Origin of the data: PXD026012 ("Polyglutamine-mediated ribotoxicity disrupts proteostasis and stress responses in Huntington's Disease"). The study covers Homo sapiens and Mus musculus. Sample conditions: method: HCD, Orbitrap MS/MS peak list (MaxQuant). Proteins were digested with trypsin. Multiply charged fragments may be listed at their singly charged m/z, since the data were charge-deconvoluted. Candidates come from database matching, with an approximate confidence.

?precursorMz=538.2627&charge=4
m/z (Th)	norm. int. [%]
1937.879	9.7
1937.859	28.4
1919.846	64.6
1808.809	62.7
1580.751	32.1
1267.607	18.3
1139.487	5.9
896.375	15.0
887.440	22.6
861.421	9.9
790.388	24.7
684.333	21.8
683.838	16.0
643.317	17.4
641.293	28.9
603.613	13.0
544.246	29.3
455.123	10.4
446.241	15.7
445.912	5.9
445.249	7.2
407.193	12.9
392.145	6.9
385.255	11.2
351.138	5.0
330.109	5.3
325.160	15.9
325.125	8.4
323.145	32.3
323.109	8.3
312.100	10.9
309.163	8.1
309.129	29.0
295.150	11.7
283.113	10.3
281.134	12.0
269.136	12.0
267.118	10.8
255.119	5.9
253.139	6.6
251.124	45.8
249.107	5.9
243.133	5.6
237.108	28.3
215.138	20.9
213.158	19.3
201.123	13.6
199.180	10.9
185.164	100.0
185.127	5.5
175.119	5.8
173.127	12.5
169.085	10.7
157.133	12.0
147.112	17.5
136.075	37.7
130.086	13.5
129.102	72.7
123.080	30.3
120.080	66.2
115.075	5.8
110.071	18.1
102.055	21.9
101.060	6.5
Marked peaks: -
Interpretation: unidentified
Measured neutral mass: 2149.022 Da